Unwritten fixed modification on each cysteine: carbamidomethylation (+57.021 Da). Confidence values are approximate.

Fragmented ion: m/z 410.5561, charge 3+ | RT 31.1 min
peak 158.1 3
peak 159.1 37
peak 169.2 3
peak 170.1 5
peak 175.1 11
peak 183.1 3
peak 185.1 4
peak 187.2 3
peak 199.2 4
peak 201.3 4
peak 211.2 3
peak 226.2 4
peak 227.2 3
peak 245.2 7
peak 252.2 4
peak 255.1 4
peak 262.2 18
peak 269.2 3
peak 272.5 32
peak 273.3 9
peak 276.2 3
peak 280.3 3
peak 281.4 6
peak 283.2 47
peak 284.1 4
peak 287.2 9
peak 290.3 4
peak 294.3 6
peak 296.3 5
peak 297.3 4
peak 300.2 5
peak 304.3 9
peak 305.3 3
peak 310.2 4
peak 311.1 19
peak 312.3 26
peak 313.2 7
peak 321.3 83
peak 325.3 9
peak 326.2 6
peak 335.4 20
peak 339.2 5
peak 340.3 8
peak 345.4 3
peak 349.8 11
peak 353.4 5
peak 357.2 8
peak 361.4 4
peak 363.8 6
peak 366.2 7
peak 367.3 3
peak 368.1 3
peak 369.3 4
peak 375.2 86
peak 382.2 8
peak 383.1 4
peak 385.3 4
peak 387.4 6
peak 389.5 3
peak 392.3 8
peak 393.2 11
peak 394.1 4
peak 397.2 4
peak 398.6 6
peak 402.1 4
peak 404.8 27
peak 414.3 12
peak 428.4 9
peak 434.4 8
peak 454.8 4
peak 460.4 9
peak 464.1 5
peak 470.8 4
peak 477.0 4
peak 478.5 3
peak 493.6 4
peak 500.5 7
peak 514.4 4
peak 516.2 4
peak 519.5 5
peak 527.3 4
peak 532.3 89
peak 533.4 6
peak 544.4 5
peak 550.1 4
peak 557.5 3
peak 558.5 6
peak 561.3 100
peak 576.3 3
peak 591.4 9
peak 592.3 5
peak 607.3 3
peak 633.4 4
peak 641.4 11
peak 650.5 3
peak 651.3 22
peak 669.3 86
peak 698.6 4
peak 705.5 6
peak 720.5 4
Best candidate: FRIDHWLSR
How sure: near certain
Molecular formula: C57H84N18O13
Cleavages seen: 6 of 8
Order not shown by the fragments: F1-R2, I3-D4
Marked peaks: y1 (175.1), y2 (262.2), y3 (375.2), y4 (561.3), y5(2+) (349.8), b2 (304.3), b4 (532.3), b5 (669.3), b5(2+) (335.4), b6(2+) (428.4), y3-18 (357.2), b2-17 (287.2), b5-18 (651.3), p-18(3+) (404.8), immonium W (159.1), b4 13C (533.4)

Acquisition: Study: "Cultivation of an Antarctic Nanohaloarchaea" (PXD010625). Recorded for this sample: run type: fraction series; organism: Candidatus Nanohaloarchaeum antarcticus with Halorubrum lacusprofundi (enrichment co-culture); material: cells (whole cell protein extract); extract: SDS-PAGE gel slice, in-gel trypsin digest; fraction: gel slice 95-175 kDa. The sample was digested using trypsin. The data come from Orbitrap Fusion Lumos. Expect fragment mass errors of up to 0.5 m/z.